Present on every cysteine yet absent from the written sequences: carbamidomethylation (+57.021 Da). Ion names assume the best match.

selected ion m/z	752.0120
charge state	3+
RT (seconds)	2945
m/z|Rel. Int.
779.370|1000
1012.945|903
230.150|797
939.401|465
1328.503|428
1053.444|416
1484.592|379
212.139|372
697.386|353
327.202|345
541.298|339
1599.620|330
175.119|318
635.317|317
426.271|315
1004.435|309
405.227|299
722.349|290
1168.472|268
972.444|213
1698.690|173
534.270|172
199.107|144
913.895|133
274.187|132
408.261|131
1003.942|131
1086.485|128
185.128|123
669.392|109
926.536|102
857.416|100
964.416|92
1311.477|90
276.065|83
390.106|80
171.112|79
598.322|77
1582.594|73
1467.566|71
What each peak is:
- y1, 175.119
- y2, 274.187
- y3, 405.227
- y4, 534.270
- y5, 635.317
- y6, 722.349
- y7, 779.370
- y8, 939.401
- y9, 1053.444
- y10, 1168.472
- y11, 1328.503
- y13, 1484.592
- y14, 1599.620
- y15, 1698.690
- y16++, 913.895
- y17++, 964.416
- y18++, 1012.945
- b2, 230.150
- b3, 327.202
- b9, 926.536
- y11-NH3, 1311.477
- y13-NH3, 1467.566
- y14-NH3, 1582.594
- y18-H2O++, 1003.942
- y18-NH3++, 1004.435
- b2-H2O, 212.139
- internal-PT-CO, 171.112
- internal-PT, 199.107
- internal-CD, 276.065
- internal-CDN, 390.106
- internal-PTKV, 426.271
- internal-PTKVD, 541.298
- internal-PTKVDG, 598.322
Top hit: TKPTKVDGVCDNCGSTEMVR
Match confidence: 99%
Modified residues: only the fixed ones
Elemental formula: C89H152N28O34S3
Theoretical neutral mass: 2253.0188 Da
Precursor mass error: -2.0 ppm
Bond coverage: 17 of 19
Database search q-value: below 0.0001
Protein's organism: Ruegeria pomeroyi
Neutral mass: 2253.014 Da

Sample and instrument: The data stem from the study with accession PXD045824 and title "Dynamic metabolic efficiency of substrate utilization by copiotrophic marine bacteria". Organisms in this study: Alteromonas macleodii and Ruegeria pomeroyi DSS-3. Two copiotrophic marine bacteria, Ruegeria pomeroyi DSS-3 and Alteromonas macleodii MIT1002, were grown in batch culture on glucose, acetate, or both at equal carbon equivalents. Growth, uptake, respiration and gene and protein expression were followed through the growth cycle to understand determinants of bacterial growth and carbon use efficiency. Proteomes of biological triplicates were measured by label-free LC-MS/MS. Sample details: strain: DSS-3; material: cells; medium: acetate. Proteolytic enzyme: trypsin. Measured on Orbitrap Fusion.